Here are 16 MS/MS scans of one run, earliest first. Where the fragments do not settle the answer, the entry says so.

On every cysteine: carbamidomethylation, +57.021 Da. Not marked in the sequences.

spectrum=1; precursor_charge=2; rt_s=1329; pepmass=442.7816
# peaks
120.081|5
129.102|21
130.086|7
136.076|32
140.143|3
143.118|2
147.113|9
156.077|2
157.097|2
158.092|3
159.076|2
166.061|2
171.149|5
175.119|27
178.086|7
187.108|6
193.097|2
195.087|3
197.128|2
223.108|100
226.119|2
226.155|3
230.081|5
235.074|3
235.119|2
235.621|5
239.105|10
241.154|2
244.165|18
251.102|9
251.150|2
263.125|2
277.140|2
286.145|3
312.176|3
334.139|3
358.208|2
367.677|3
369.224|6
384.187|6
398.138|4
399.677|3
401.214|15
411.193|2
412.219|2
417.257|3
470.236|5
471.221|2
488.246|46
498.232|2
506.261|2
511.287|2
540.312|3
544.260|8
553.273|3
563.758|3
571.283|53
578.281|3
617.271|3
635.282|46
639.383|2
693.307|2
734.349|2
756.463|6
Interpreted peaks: {"147.11": "y1 +K", "756.46": "y7", "226.16": "b2 +KP", "540.31": "b5 +SNI", "639.38": "b6 +V", "129.10": "y1-18", "130.09": "y1-17"}
Best match: KPSNIVVK (prob. 60%); none of these (prob. 40%)

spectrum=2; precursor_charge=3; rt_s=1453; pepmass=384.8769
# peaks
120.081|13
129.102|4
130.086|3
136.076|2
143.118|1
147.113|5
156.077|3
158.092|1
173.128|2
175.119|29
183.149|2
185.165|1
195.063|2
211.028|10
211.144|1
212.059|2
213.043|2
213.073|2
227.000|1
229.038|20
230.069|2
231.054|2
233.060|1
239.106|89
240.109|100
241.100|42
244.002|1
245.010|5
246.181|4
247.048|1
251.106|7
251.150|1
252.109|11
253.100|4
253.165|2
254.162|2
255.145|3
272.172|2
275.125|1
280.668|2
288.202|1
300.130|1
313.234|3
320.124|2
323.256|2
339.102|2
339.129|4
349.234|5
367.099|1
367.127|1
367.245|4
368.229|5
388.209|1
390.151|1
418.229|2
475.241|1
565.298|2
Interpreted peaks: {"147.11": "y1 +K", "246.18": "y2 +V", "418.23": "y4 +GD", "565.30": "y5 +F", "251.15": "b2 +IH", "388.21": "b3 +H", "475.24": "b4 +S", "129.10": "y1-18", "130.09": "y1-17", "120.08": "imm(F)"}
Best match: IHHSLFGDVK (prob. 90%)
Modified residues: none

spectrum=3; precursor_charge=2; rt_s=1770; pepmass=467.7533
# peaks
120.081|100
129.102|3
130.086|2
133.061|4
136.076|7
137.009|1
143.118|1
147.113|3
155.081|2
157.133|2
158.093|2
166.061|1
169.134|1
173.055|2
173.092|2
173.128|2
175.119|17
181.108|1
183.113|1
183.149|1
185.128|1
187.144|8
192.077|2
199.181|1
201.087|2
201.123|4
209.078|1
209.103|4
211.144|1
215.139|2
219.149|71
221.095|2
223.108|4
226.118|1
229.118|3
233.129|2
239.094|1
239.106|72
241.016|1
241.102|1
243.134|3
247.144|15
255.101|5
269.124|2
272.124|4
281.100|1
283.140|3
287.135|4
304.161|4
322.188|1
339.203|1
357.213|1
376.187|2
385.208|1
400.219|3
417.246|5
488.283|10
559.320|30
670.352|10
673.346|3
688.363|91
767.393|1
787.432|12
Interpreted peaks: {"175.12": "y1 +R", "304.16": "y2 +E", "417.25": "y3 +L", "488.28": "y4 +A", "559.32": "y5 +A", "688.36": "y6 +E", "787.43": "y7 +V", "247.14": "b2 +FV", "376.19": "b3 +E", "158.09": "y1-17", "287.14": "y2-17", "400.22": "y3-17", "670.35": "y6-18", "219.15": "a2", "157.13": "internal-AL-28", "173.09": "internal-EA-28", "185.13": "internal-AL", "201.09": "internal-EA", "201.12": "internal-VE-28", "215.14": "internal-LE-28", "229.12": "internal-VE", "243.13": "internal-LE", "272.12": "internal-EAA", "385.21": "internal-EAAL", "120.08": "imm(F)"}
Best match: FVEAALER (prob. 99%)
Modified residues: none

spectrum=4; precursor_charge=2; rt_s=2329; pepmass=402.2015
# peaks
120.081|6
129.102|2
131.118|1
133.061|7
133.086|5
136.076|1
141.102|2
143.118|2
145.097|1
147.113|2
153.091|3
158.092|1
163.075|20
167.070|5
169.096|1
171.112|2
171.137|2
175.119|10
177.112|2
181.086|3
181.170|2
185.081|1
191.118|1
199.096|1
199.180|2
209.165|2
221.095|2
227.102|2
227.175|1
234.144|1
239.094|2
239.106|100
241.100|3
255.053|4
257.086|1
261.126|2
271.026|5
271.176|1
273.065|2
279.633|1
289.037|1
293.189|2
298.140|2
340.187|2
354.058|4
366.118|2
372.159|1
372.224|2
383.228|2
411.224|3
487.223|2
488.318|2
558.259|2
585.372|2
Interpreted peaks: {"133.06": "y1 +N", "169.10": "b2 +AP", "298.14": "b3 +E", "411.22": "b4 +I", "558.26": "b5 +M[+15.9949]", "141.10": "a2", "383.23": "a4"}
Best match: APEIM[+15.9949]LN (prob. 75%); none of these (prob. 25%)

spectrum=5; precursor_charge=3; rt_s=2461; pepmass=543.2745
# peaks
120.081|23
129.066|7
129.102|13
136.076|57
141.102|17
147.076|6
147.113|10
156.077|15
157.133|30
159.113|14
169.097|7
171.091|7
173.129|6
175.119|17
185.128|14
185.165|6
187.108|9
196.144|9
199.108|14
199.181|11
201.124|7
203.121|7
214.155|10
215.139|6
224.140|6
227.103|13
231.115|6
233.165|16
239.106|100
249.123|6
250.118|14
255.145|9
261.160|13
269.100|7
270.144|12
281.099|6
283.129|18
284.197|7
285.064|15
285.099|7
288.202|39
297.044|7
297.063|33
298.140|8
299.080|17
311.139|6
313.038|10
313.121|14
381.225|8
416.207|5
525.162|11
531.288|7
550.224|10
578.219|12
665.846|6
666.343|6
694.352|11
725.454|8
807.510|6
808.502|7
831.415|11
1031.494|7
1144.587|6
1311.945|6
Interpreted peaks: {"175.12": "y1 +R", "288.20": "y2 +L", "531.29": "y4 +QD", "694.35": "y5 +Y", "831.42": "y6 +H", "416.21": "y6^2", "1031.49": "y8 +AE", "1144.59": "y9 +L", "665.85": "y11^2 +SV", "169.10": "b2 +AP", "298.14": "b3 +E", "141.10": "a2", "270.14": "a3", "284.20": "internal-VLA", "136.08": "imm(Y)", "666.34": "y11^2 isotope"}
Best match: APESVLAEHYQDLR (prob. 99%)
Modified residues: none

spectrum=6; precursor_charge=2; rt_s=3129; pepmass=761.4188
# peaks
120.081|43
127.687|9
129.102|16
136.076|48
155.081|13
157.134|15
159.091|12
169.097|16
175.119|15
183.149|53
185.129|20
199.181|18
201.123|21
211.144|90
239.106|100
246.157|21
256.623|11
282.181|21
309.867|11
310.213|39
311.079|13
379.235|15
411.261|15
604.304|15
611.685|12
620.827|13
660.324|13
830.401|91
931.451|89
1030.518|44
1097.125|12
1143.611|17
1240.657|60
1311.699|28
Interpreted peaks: {"175.12": "y1 +R", "246.16": "y2 +A", "604.30": "y6", "830.40": "y8 +PE", "931.45": "y9 +T", "1030.52": "y10 +V", "1143.61": "y11 +L", "1240.66": "y12 +P", "620.83": "y12^2", "1311.70": "y13 +A", "211.14": "b2 +LP", "282.18": "b3 +A", "379.24": "b4 +P", "183.15": "a2", "169.10": "internal-PA", "201.12": "internal-VT", "310.21": "internal-PLV", "411.26": "internal-PLVT"}
Best match: LPAPLVTPEASAEAR (prob. 99%)
Modified residues: none

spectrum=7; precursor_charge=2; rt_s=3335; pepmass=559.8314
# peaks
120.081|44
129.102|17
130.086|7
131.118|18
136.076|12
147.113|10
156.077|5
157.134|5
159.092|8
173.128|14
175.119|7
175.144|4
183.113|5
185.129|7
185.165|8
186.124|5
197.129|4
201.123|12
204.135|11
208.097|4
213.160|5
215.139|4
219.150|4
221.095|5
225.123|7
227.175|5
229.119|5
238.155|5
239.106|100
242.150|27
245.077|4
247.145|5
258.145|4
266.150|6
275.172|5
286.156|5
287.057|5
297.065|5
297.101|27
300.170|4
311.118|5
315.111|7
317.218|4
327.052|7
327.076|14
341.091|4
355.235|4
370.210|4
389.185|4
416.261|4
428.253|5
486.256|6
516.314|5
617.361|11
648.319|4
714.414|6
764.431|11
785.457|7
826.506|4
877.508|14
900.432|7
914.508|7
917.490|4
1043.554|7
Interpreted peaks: {"147.11": "y1 +K", "275.17": "y2 +Q", "516.31": "y4 +QL", "617.36": "y5 +T", "764.43": "y6 +F", "877.51": "y7 +I", "242.15": "b2 +LQ", "355.24": "b3 +I", "129.10": "y1-18", "130.09": "y1-17", "258.15": "y2-17", "225.12": "b2-17", "370.21": "internal-QLQ", "120.08": "imm(F)"}
Best match: LQIFTQLQK (prob. 99%)
Modified residues: none

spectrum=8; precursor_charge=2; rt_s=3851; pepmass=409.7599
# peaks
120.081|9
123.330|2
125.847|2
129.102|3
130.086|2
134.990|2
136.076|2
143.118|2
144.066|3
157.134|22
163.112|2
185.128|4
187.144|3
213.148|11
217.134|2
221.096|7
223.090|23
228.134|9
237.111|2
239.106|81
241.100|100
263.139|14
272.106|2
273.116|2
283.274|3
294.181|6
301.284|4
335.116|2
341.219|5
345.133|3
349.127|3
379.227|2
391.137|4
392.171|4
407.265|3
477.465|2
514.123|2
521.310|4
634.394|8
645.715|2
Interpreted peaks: {"294.18": "y2 +FK", "407.27": "y3 +L", "521.31": "y4 +N", "634.39": "y5 +I", "185.13": "b2 +AI", "129.10": "y1-18", "130.09": "y1-17", "157.13": "a2", "120.08": "imm(F)"}
Best match: AIINLFK (prob. 75%); none of these (prob. 25%)

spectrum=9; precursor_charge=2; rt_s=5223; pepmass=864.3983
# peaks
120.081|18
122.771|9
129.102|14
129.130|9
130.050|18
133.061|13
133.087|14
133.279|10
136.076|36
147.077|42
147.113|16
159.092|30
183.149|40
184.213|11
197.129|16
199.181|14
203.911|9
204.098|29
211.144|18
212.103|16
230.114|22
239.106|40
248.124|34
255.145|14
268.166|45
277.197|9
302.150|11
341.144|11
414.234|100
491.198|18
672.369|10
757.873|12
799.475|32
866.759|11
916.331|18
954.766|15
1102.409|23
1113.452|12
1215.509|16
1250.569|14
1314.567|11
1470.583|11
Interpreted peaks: {"147.08": "y1 +Q", "204.10": "y2 +G", "414.23": "y4 +PI", "916.33": "b8", "1102.41": "b9 +W", "1314.57": "b11 +LV", "130.05": "y1-17", "1250.57": "b11-64", "268.17": "internal-PIG", "159.09": "imm(W)"}
Best match: M[+15.9949]HCAVDGEWLVPIGQ (prob. 90%)
Modified residues: oxidation on M1

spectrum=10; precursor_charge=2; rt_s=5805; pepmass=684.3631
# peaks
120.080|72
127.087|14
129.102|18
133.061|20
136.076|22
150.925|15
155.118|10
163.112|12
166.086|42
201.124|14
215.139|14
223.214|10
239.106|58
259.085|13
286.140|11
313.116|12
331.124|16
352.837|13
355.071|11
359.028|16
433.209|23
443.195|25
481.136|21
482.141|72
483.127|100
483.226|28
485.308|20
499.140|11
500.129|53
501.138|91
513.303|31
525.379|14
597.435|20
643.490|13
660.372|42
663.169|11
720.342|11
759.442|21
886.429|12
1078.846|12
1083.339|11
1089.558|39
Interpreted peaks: {"166.09": "y1 +F", "513.30": "b5", "660.37": "b6 +F", "759.44": "b7 +V", "1089.56": "b11", "433.21": "y4-18", "485.31": "a5", "286.14": "internal-VDA", "331.12": "internal-GTGD", "120.08": "imm(F)"}
Best match: KVDAVFVGTGDLF (prob. 90%)
Modified residues: none

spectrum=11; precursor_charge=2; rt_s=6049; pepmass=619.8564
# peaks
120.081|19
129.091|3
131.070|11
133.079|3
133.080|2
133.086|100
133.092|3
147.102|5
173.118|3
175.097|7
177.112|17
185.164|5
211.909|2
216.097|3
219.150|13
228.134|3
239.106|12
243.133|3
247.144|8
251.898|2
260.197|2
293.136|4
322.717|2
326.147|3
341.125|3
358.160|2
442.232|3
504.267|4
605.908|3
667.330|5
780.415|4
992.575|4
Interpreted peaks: {"260.20": "y2 +IK", "504.27": "y4 +DE", "667.33": "y5 +Y", "780.42": "y6 +L", "992.58": "y8 +LV", "247.14": "b2 +FV", "219.15": "a2", "358.16": "internal-DEI", "120.08": "imm(F)"}
Best match: FVLVLYDEIK (prob. 45%); FVLVLYDELK (prob. 45%)

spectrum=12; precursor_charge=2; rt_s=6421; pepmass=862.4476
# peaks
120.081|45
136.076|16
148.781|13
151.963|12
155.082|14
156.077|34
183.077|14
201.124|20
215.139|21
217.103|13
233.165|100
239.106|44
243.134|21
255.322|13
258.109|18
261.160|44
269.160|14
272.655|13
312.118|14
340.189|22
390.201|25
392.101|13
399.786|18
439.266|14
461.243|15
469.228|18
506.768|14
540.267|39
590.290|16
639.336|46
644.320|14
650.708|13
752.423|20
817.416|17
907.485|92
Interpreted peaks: {"156.08": "y1 +H", "269.16": "y2 +L", "439.27": "y4 +AV", "907.49": "y8", "261.16": "b2 +FI", "390.20": "b3 +E", "461.24": "b4 +A", "590.29": "b5 +E", "817.42": "b7 +QV", "233.17": "a2", "215.14": "internal-IE-28", "243.13": "internal-IE", "258.11": "internal-EQ", "340.19": "internal-PEL", "469.23": "internal-PELE", "540.27": "internal-PELEA", "639.34": "internal-PELEAV", "120.08": "imm(F)"}
Best match: FIEAEQVPELEAVLH (prob. 99%)
Modified residues: none

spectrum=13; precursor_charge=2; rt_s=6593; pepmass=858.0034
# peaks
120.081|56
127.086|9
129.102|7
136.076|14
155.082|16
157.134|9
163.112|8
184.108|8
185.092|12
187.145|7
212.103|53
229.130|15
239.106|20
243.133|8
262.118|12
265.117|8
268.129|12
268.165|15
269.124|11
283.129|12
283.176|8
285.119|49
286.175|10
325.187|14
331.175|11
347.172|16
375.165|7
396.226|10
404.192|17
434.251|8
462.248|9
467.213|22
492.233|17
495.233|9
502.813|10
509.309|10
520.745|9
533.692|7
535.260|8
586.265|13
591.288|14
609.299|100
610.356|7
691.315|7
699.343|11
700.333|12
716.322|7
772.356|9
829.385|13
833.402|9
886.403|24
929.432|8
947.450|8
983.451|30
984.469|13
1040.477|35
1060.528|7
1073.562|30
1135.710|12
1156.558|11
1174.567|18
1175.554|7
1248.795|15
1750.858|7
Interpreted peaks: {"283.13": "y2 +TY", "467.21": "y4 +PS", "1135.71": "b11", "1248.80": "b12 +L", "265.12": "y2-18", "502.81": "b10-18^2", "136.08": "imm(Y)"}
Best match: KPVIPVLSSTILPSTY (prob. 60%); none of these (prob. 40%)

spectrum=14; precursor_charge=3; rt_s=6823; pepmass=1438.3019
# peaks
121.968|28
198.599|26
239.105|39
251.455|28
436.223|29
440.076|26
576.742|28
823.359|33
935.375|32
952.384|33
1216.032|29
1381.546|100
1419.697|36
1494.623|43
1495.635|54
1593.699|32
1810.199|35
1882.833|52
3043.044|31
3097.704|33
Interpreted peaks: {"436.22": "y4", "823.36": "y7 +EEE", "952.38": "y8 +E", "1381.55": "y12", "1494.62": "y13 +I", "1593.70": "y14 +V", "1882.83": "y17 +GTM", "935.38": "y8-17", "1495.64": "y13 isotope"}
Best match: VASTMTDGANTMIEHDDTLPSQLGTMVINAEDEEEEGTMK picked at isotope +2 (prob. 45%); VASTMTDGAN[+0.9840]TMIEHDDTLPSQLGTMVINAEDEEEEGTMK picked at isotope +1 (prob. 15%); none of these (prob. 40%)

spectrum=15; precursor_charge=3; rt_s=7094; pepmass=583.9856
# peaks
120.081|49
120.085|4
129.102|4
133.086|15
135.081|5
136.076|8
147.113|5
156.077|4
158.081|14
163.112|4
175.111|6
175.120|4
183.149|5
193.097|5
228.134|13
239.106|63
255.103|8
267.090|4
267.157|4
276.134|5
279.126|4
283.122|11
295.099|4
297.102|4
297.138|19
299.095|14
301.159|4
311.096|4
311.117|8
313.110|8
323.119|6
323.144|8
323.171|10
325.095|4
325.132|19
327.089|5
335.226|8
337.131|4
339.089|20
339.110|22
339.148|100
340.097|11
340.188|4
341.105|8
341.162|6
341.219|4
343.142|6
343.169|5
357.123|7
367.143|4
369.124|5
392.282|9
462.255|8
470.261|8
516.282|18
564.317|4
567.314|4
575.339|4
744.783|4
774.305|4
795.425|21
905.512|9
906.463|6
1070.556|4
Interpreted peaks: {"147.11": "y1 +K", "462.26": "y4 +DSL", "575.34": "y5 +I", "795.43": "y7 +GY", "1070.56": "y9 +FQ", "228.13": "b2 +IN", "341.22": "b3 +L", "470.26": "b4 +E", "567.31": "b5 +P", "129.10": "y1-18", "906.46": "y8-17", "340.19": "internal-LEP", "120.08": "imm(F)", "136.08": "imm(Y)"}
Best match: INLEPIFQGYIDSLK (prob. 98%)
Modified residues: none

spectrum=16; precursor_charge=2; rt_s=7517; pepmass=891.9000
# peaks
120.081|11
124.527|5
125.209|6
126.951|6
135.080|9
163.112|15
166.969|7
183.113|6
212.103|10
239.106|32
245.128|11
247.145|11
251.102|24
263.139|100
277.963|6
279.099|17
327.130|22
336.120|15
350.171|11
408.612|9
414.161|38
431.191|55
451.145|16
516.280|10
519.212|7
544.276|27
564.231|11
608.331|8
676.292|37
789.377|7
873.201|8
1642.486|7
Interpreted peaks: {"263.14": "y2 +PF", "350.17": "y3 +S", "676.29": "y6 +PND", "789.38": "y7 +I", "279.10": "b2 +DY", "336.12": "b3 +G", "451.15": "b4 +D", "564.23": "b5 +L", "245.13": "y2-18", "251.10": "a2", "212.10": "internal-PN", "327.13": "internal-PND", "414.16": "internal-PNDS", "431.19": "internal-PFAD", "544.28": "internal-PFADI", "120.08": "imm(F)"}
Best match: DYGDLPFADIPNDSPF (prob. 99%)
Modified residues: none

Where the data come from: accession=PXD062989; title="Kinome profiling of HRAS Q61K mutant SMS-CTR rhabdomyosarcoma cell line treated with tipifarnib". Sample species: Homo sapiens. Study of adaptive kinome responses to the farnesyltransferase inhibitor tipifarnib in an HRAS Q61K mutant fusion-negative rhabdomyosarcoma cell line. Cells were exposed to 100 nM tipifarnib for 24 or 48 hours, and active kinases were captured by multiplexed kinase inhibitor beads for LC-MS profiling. Digestion of the proteins employed trypsin. Peptides were fragmented with HCD and the spectra were recorded on Q Exactive HF.